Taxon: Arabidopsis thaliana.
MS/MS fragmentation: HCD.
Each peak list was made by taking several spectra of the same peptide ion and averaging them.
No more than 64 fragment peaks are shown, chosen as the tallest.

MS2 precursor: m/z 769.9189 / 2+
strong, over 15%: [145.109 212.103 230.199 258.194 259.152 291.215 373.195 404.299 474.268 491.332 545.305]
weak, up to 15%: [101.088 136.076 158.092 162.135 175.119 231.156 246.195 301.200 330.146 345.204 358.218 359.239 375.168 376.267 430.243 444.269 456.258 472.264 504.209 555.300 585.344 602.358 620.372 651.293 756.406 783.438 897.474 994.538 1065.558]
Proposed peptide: (+144.10)-LTDAPNYESLK(+144.10)
Reliability: 99%
Calculated mass: 1537.8232 Da | Protein: Acetyl-coenzyme A carboxylase carboxyl transferase subunit alpha, chloroplastic (CAC3, Q9LD43) | Location: 527-537 | Species: Arabidopsis thaliana
Peak annotations: 136.076 [Imm-Y], 145.109 [intact tag], 212.103 [internal-PN], 230.199 [a1], 258.194 [b1], 291.215 [y1], 359.239 [b2], 375.168 [internal-PNY], 404.299 [y2], 456.258 [b3-H2O], 474.268 [b3], 491.332 [y3], 504.209 [internal-PNYE], 545.305 [b4], 602.358 [y4-H2O], 620.372 [y4], 756.406 [b6], 783.438 [y5], 897.474 [y6], 994.538 [y7]